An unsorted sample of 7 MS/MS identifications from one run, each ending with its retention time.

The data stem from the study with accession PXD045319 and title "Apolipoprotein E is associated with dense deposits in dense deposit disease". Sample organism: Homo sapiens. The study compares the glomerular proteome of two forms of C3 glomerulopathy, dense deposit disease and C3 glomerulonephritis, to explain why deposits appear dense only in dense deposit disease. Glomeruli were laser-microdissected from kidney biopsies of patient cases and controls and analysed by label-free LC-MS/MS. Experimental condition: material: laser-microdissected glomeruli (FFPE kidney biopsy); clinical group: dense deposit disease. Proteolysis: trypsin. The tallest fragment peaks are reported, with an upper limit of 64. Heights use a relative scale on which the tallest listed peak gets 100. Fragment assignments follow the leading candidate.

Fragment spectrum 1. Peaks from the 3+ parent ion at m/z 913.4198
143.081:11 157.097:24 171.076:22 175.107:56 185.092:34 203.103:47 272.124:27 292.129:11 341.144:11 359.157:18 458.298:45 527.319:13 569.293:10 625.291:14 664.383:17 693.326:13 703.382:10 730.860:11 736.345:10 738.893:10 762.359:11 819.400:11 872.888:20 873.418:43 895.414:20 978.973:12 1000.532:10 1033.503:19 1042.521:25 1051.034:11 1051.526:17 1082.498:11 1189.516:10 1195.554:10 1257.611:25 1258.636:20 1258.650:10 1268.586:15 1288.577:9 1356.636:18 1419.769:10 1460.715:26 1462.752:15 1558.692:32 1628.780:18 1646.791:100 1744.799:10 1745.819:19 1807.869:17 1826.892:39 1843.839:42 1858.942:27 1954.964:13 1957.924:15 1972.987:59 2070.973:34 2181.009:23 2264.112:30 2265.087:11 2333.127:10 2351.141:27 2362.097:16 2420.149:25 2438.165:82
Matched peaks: {"y14-H3PO4": 1646.791, "y21-H3PO4": 2438.165, "y17-H3PO4": 1972.987, "a2": 175.107, "b2": 203.103, "y4": 458.298, "y15": 1843.839, "y17": 2070.973, "b2-H2O": 185.092, "y13": 1558.692, "y19-H3PO4": 2264.112, "y16-H3PO4": 1858.942, "b3-H2O": 272.124, "y20-H3PO4": 2351.141, "y13-H3PO4": 1460.715, "y18-H2O": 2181.009, "b8": 895.414, "y14++": 872.888, "b4-H2O": 359.157, "y11": 1356.636, "y6-H3PO4": 664.383, "y19": 2362.097, "y21++": 1268.586, "y5": 625.291, "y5-H3PO4": 527.319, "y16++": 978.973, "y18-H3PO4++": 1051.034, "internal YQ": 292.129, "y13-H3PO4++": 730.860, "y6": 762.359, "b20++": 1189.516, "y11-H3PO4": 1258.650, "y14": 1744.799, "y12++": 736.345}
Best hit: TTSSYQNLVWSDHSQELHS[Phospho]PTLK [98%]
Eluted at 49.8 min

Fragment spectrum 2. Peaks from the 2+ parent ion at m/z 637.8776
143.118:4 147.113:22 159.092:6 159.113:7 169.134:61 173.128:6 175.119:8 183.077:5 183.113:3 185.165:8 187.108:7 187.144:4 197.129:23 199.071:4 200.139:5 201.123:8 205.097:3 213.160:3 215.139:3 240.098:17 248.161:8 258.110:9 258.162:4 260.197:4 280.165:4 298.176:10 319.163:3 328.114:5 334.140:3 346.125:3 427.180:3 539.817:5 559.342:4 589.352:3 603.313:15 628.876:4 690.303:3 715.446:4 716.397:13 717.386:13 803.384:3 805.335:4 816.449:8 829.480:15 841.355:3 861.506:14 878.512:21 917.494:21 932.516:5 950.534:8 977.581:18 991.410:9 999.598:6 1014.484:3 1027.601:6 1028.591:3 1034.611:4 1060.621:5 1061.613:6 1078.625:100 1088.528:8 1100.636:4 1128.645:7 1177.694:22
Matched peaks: {"y9": 1078.625, "a2": 169.134, "b2": 197.129, "y10": 1177.694, "y1": 147.113, "y7": 878.512, "y8": 977.581, "b3": 298.176, "y2": 248.161, "internal VT": 201.123, "b10": 1128.645, "internal VT-CO": 173.128, "a9": 999.598, "b9": 1027.601, "y9++": 539.817, "y9-H2O": 1060.621, "precursor-H2O++": 628.876, "internal TL-CO": 187.144, "y5": 559.342, "y6": 715.446, "b3-H2O": 280.165, "internal TL": 215.139, "internal VT-H2O": 183.113, "y10++": 589.352}
Best hit: PVTVYRPTLTK [99%]
Eluted at 46.2 min

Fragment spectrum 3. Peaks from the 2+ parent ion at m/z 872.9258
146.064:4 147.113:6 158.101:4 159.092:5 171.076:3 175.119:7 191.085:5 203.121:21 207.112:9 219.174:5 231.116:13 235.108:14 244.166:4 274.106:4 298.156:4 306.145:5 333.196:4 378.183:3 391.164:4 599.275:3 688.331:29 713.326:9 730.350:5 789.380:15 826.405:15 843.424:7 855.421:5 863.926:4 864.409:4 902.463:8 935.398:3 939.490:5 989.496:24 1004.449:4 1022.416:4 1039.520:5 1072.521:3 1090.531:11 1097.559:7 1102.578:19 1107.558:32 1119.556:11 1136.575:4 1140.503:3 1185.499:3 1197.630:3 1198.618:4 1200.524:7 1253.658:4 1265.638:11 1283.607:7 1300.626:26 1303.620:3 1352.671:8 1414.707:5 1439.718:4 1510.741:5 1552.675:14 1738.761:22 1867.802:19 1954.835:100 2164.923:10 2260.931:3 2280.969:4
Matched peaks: {"y5": 688.331, "y8": 989.496, "y9": 1102.578, "y6": 789.380, "b2": 235.108, "y10": 1265.638, "a2": 207.112, "y7": 902.463, "y11": 1352.671, "b12": 1283.607, "y1": 147.113, "immonium W": 159.092, "b3": 306.145, "y13": 1510.741, "y12": 1439.718, "precursor-H2O++": 863.926, "y2": 333.196, "precursor-NH3++": 864.409}
Best hit: YAASSYLSLTPEQ[Deamidated]WK [95%]
Eluted at 64.1 min

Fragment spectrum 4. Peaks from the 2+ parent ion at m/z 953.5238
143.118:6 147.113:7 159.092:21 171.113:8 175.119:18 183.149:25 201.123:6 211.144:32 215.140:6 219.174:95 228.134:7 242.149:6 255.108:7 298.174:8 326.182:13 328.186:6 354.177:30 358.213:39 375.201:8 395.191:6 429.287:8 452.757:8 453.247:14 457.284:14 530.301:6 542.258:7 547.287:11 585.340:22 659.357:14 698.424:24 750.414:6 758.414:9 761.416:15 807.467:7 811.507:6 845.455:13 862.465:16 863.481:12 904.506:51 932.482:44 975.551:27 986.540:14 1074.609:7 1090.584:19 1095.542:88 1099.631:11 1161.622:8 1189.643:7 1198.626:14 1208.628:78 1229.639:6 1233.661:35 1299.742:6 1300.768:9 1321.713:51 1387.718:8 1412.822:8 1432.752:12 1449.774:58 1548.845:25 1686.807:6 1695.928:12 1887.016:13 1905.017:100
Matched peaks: {"y9": 1095.542, "y10": 1208.628, "y12": 1449.774, "y11": 1321.713, "y8": 932.482, "b3": 358.213, "b2": 211.144, "a2": 183.149, "y13": 1548.845, "b6": 698.424, "b5": 585.340, "y1": 175.119, "y5": 659.357, "b4": 457.284, "y7": 845.455, "y14": 1695.928, "y12-NH3": 1432.752, "y6": 758.414, "internal FVQ": 375.201, "a4": 429.287, "internal VQ": 228.134, "b7": 811.507, "y4": 530.301, "internal QL": 242.149}
Best hit: PLFVQLLYSSVENIQR [99%]
Eluted at 92.4 min

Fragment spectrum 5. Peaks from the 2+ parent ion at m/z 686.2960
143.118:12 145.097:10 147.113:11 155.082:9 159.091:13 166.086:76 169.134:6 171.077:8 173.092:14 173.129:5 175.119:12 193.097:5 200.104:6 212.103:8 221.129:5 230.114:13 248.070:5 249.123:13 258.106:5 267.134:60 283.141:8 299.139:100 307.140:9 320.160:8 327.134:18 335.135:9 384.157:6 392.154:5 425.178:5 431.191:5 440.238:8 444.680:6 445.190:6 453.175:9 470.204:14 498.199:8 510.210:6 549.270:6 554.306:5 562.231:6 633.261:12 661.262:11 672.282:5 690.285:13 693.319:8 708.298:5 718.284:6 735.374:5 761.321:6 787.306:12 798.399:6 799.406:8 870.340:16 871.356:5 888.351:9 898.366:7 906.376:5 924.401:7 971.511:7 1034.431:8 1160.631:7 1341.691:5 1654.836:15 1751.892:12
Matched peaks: {"a2": 299.139, "y1": 166.086, "y2": 267.134, "b2": 327.134, "internal AT": 173.092, "a5": 470.204, "y2-H2O": 249.123, "a7": 690.285, "internal TQ": 230.114, "b8-H2O": 787.306, "b6": 661.262, "internal AT-CO": 145.097, "b9-H2O": 888.351, "internal YGGG": 335.135, "internal AT-H2O": 155.082, "internal TQ-H2O": 212.103, "b5": 498.199, "y3-H2O": 320.160, "b10": 1034.431, "y7-H2O": 693.319, "b3": 384.157, "b7": 718.284, "y5-H2O": 549.270, "internal QA": 200.104}
Best hit: YYGGGYGSTQATF [99%]
Eluted at 45.8 min

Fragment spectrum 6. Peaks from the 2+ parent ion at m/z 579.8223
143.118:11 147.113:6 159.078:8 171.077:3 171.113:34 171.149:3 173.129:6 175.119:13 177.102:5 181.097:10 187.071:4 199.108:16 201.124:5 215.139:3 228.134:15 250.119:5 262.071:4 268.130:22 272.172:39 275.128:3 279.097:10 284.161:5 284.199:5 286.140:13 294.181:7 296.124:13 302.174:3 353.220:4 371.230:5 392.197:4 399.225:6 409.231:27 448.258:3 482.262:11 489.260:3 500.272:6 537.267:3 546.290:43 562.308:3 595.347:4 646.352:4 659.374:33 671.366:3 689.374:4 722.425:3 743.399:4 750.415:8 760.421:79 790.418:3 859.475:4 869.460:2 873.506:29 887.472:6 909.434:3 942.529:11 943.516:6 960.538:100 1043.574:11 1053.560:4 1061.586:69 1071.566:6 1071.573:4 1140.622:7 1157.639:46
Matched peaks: {"y8": 960.538, "y6": 760.421, "y9": 1061.586, "y4": 546.290, "y2": 272.172, "a2": 171.113, "y5": 659.374, "y7": 873.506, "y3": 409.231, "b3-H2O": 268.130, "b2": 199.108, "y1": 175.119, "b3": 286.140, "y9-H2O": 1043.574, "y8-H2O": 942.529, "b5-H2O": 482.262, "b2-H2O": 181.097, "b7": 750.415, "y8-NH3": 943.516, "internal SL-CO": 173.129, "b4": 399.225, "b5": 500.272, "b8": 887.472, "internal SL": 201.124, "a4": 371.230, "internal TSL-H2O": 284.161, "a8": 859.475, "y6-NH3": 743.399, "b6-H2O": 595.347, "internal LT": 215.139, "internal TIHH": 489.260, "a7": 722.425, "internal TSL": 302.174, "b8-H2O": 869.460}
Best hit: PTSLTIHHPR [99%]
Eluted at 43.9 min

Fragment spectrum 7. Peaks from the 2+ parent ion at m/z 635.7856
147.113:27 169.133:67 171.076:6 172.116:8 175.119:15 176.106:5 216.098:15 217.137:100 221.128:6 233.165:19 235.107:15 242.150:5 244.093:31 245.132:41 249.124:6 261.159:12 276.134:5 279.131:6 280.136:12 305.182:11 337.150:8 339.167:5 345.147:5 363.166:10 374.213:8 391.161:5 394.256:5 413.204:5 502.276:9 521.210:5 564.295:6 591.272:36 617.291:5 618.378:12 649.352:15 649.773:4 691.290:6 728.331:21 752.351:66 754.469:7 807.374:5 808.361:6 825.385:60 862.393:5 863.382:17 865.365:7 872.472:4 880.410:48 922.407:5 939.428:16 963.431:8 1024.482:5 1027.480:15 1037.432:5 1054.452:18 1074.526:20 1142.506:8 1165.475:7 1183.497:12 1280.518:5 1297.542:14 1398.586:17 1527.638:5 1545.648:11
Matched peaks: {"y6": 752.351, "y7": 880.410, "b3": 244.093, "y7-NH3": 863.382, "y1": 175.119, "y8": 1027.480, "a3": 216.098, "a4": 363.166, "y4": 502.276, "y9": 1142.506, "y3": 374.213, "b4": 391.161}
Best hit: GADFQCFQQAR [99%]
Eluted at 40.0 min